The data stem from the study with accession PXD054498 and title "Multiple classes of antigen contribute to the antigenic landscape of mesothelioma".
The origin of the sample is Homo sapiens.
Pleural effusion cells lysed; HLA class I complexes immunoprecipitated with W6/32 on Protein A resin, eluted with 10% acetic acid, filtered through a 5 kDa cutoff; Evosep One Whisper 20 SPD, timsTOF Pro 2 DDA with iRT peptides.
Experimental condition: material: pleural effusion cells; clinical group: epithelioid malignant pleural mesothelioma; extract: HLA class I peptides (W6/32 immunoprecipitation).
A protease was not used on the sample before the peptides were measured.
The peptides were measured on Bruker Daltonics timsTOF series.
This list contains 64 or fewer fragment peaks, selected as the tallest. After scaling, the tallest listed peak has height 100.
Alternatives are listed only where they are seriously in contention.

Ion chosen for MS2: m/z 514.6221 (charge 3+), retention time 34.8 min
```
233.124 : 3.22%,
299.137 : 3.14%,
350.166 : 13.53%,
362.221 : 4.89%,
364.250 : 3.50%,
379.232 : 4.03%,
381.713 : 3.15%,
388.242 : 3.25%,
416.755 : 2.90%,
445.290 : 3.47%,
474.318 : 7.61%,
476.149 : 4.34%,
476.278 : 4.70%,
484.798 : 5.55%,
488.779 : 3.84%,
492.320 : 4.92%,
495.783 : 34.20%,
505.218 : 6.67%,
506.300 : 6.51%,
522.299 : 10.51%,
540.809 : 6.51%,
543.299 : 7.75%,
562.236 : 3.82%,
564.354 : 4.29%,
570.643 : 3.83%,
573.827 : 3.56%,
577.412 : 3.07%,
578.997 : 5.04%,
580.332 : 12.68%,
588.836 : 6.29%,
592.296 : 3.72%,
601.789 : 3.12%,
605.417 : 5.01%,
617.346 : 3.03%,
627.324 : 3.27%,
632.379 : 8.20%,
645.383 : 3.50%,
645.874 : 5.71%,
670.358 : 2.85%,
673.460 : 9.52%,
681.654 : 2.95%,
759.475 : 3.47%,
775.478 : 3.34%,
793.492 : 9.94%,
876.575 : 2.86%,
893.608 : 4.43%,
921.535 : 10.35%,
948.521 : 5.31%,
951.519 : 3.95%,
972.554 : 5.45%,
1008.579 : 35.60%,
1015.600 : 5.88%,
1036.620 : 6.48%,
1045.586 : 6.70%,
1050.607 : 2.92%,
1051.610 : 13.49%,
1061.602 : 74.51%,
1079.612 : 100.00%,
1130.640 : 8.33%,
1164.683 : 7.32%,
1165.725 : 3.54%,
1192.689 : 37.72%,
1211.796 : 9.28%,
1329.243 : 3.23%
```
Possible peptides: {"KIHLISTQSAIPYA": "very high"}
Error: -10.9 ppm
Explained intensity: 62%
Protein's organism: Homo sapiens
Observed mass: 1540.844 Da
What each peak is:
1079.612	b10
1061.602	b10-H2O
1192.689	b11
1008.579	b9
495.783	b9-H2O^2
350.166	y3
1051.610	a10
921.535	b8
793.492	b7
474.318	b4-H2O
1164.683	a11
605.417	b5
492.320	b4
362.221	b3-NH3
379.232	b3
645.383	b12^2
775.478	b7-H2O
388.242	b7-H2O^2
577.412	a5